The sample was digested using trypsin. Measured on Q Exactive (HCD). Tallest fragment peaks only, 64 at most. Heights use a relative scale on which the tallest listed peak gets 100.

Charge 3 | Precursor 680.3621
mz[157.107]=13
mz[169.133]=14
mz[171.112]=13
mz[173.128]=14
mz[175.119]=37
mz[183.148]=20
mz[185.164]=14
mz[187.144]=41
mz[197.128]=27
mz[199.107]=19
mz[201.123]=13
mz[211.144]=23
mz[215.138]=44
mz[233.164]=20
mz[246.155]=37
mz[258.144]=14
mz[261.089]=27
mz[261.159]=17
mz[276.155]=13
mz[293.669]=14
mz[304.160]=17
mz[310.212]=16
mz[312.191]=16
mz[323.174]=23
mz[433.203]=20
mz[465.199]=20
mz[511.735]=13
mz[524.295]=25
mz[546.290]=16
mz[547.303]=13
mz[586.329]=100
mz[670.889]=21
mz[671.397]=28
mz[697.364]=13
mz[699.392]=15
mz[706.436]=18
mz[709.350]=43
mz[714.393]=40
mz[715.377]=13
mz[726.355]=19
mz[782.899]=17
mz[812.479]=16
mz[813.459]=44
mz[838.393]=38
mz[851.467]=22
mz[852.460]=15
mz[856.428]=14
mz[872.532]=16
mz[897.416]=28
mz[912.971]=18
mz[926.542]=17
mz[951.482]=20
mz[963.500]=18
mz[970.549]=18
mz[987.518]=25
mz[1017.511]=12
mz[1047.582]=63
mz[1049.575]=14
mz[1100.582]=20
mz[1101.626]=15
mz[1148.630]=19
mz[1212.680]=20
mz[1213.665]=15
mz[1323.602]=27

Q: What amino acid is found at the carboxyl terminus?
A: That is arginine (R).

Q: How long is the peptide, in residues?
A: Residue count: 16.

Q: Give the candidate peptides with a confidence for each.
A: ITLFLKEDQLEYLEER (0.99)

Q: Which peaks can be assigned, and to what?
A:
y(1)-H2O: 157.11
y(1): 175.12
a(2): 187.14
b(2)-H2O: 197.13
b(2): 215.14
y(2): 304.16
b(3)-H2O: 310.21
y(3): 433.20
y(4): 546.29
y(5): 709.35
y(11)++: 726.36
y(12)++: 782.90
y(6): 838.39
y(13)++: 856.43
y(14)++: 912.97
y(7): 951.48
y(15)++: 963.50
y(10): 1323.60